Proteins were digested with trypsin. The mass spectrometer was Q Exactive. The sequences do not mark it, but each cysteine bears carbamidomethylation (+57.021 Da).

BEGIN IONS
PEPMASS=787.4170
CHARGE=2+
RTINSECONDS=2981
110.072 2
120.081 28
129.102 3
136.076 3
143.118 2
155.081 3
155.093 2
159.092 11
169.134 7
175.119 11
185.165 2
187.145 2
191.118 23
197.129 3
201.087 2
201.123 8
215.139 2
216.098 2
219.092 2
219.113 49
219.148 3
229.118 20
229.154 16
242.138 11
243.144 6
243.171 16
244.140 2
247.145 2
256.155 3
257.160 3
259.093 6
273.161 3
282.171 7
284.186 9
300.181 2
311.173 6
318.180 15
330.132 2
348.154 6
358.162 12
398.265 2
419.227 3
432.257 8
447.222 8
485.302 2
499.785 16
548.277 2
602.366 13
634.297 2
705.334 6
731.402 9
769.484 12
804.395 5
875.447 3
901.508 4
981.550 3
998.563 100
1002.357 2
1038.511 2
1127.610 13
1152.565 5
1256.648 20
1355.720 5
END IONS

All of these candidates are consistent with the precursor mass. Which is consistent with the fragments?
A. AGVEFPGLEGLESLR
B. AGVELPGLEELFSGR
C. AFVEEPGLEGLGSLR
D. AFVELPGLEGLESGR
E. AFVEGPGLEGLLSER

Answer: C
Counting the matched b and y ions gives 1 for A, 1 for B, 13 for C, 7 for D and 7 for E.

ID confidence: very strong
Marked peaks: 998.563 [y10], 219.113 [b2], 120.081 [immonium F], 191.118 [a2], 229.118 [int. VE], 1256.648 [y12], 499.785 [y10^2], 318.180 [b3], 1127.610 [y11], 602.366 [y6], 358.162 [int. VEE], 175.119 [y1], 731.402 [y7], 447.222 [b4], 201.123 [int. SL], 432.257 [y4], 259.093 [int. EE], 1355.720 [y13], 901.508 [y9], 981.550 [y10-NH3], 419.227 [a4], 155.081 [int. PG], 219.148 [int. FV-CO], 247.145 [int. FV]